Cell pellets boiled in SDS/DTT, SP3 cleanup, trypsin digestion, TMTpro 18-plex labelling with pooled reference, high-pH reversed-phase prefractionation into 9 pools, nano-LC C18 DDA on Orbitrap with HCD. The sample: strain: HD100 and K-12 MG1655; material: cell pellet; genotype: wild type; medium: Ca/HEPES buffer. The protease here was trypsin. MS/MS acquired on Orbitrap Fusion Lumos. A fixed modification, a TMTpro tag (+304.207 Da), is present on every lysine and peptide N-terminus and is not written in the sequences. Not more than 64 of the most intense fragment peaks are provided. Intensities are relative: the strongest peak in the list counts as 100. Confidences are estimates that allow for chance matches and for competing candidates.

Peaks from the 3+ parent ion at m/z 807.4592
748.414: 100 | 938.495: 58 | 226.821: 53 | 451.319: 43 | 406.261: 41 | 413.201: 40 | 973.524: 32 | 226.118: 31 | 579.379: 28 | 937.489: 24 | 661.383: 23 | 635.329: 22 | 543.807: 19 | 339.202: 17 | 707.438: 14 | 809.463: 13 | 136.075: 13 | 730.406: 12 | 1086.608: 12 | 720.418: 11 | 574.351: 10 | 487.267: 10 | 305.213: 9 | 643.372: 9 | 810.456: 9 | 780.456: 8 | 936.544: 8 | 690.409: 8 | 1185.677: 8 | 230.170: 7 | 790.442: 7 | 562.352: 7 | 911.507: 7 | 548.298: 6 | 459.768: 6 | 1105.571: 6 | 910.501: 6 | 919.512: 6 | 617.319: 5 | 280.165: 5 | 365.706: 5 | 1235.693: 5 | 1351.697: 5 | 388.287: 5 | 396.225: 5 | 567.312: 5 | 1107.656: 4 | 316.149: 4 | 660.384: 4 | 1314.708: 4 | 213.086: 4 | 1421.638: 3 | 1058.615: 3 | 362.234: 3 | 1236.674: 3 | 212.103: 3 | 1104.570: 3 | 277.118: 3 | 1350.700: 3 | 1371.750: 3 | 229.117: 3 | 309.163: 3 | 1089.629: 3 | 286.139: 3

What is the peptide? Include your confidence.
NESLPQLVEGLQTQQK
Est. probability: 0.99

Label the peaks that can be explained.
internal VEG (286.139); whole tag (305.213); internal LPQ (339.202); y1 (451.319); y5-H2O 2+ (459.768); b2 (548.298); y2-NH3 (562.352); internal PQLVE (567.312); y2 (579.379); b3-H2O (617.319); b3 (635.329); y3-NH3 (690.409); y3 (707.438); a4 (720.418); b4-H2O (730.406); b4 (748.414); y5-NH3 (919.512); y5 (936.544); b6 (973.524); a7 (1058.615); b7 (1086.608); y7-NH3 (1089.629); b8 (1185.677); y8 (1235.693); b9 (1314.708); b10 (1371.750)